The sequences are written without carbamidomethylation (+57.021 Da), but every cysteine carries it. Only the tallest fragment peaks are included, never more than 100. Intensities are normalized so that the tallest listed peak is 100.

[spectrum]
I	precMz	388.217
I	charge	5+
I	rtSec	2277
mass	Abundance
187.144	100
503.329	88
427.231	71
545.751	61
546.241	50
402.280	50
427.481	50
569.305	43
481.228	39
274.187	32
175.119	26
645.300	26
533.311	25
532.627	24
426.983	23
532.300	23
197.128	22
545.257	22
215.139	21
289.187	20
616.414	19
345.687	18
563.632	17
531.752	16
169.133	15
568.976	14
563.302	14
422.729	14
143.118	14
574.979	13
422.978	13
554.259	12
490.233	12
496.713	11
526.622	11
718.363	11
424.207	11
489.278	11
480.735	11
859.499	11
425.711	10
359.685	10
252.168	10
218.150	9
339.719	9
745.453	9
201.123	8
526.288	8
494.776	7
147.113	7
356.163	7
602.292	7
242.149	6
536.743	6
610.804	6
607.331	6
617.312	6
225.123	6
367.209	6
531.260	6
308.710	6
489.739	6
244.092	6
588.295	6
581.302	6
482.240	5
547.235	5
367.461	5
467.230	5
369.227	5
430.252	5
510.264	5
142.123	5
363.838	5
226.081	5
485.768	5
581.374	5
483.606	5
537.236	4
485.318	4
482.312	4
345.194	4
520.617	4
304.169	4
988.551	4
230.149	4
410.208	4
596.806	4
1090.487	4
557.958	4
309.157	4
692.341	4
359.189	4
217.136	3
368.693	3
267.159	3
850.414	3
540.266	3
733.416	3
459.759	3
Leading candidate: TLQELRAHENEITKVR
Reliability: 99%
Modified residues: none
Intensity explained: 33%
Bonds covered: 11 of 15
Protein's organism: Homo sapiens
Assigned peaks:
175.12	y1
274.19	y2
402.28	y3
503.33	y4
252.17	y4 2+
616.41	y5
308.71	y5 2+
745.45	y6
859.50	y7
430.25	y7 2+
494.78	y8 2+
563.30	y9 2+
733.42	y12 2+
489.28	y12 3+
574.98	y14 3+
215.14	b2
596.81	b10 2+
485.32	y4-H2O
485.77	y8-H2O 2+
197.13	b2-H2O
588.30	b10-NH3 2+
187.14	a2

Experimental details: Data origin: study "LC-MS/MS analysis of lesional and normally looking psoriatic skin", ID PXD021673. In terms of species, the sample is from Homo sapiens. Experimental condition: material: healthy skin; clinical group: healthy volunteer. Digestion of the proteins employed trypsin. Note that the data were acquired on Q Exactive with HCD fragmentation.